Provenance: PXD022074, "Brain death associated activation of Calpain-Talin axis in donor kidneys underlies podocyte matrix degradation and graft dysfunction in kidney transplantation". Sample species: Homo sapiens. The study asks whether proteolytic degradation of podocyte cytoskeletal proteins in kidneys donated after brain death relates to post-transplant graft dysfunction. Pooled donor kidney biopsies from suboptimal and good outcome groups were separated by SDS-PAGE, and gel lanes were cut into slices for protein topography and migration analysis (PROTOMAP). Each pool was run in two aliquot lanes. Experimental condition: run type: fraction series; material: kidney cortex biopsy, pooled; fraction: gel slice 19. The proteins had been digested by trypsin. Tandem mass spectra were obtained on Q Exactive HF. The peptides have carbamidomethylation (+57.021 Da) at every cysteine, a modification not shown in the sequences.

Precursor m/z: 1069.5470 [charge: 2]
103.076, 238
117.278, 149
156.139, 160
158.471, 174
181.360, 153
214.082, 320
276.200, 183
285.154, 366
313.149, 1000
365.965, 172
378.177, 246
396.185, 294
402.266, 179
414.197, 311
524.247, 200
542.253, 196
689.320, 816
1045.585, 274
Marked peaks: b2+ 214.082, a3+ 285.154, b3+ 313.149, b4-H2O+ 396.185, y4+ 402.266, b4+ 414.197, b5-H2O+ 524.247, b5+ 542.253, b6+ 689.320, y11+ 1045.585
Proposed peptide: [Formyl]-NAVTQFVSSMSASADVLALAK, probability 40%